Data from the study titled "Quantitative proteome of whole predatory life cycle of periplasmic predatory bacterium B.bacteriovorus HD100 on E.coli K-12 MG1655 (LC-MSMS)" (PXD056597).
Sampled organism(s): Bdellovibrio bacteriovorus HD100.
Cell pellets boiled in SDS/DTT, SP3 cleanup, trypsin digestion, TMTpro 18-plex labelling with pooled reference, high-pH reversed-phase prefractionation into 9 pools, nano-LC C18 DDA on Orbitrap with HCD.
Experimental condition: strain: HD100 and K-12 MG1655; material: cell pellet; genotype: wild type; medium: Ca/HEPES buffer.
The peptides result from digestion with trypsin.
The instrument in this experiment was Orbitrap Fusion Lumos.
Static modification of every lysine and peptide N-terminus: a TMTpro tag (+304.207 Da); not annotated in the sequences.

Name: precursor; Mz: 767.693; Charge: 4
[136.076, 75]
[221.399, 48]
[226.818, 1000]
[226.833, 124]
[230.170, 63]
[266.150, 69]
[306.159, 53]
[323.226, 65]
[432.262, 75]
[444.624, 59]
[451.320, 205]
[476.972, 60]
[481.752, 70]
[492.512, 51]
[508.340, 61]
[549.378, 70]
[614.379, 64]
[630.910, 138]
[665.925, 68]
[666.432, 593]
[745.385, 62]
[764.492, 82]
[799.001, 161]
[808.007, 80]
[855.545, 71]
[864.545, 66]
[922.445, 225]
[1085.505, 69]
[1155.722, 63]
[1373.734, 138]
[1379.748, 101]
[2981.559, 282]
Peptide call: LKLPAEAPVSLLAAYPINYEMR 90%
Theoretical neutral mass: 3066.7437 Da
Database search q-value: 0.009
Source protein: Organic solvent tolerance protein (Bd3337, Q6MI38)
Protein's organism: Bdellovibrio bacteriovorus
Stretches of unproven order: L1-E6, P8-V9, L12-A14, P16-E20, M21-R22
Labelled peaks:
mz,ion
136.08,Y immonium
306.16,y_2
630.91,b_6++
666.43,b_7++
764.49,b_9++
799.00,b_10-H2O++
808.01,b_10++
855.55,b_11-H2O++
864.55,b_11++
922.45,y_7
1085.51,y_8